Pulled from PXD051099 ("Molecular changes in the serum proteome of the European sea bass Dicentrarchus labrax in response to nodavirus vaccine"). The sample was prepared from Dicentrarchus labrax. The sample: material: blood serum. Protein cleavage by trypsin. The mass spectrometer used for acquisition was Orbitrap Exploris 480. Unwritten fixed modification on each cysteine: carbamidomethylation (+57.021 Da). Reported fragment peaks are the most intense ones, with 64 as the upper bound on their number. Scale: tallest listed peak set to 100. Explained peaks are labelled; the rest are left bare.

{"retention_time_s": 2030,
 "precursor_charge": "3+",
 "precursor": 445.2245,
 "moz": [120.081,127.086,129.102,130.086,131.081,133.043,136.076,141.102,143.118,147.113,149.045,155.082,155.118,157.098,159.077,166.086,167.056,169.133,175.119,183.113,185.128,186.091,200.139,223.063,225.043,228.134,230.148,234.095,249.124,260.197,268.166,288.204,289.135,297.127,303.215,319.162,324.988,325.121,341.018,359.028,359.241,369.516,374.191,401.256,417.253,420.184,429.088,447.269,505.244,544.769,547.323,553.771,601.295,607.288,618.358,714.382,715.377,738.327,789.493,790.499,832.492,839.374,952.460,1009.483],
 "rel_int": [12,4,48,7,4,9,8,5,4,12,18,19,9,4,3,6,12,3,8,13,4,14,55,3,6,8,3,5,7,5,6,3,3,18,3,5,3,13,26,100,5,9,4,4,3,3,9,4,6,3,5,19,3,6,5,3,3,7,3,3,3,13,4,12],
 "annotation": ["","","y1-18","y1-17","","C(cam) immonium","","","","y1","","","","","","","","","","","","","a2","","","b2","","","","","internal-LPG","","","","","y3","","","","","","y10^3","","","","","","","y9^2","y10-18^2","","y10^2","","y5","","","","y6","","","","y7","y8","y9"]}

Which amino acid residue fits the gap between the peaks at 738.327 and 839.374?
That is a gap of 101.047, so it matches threonine (T) (residue mass 101.048).

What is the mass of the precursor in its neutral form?
Multiplying (m/z − 1.00728) by 3 gives a neutral mass of 1332.652 Da.

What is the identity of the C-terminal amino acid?
Lysine, K.

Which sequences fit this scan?
NLPGLTMCKGDK, very strong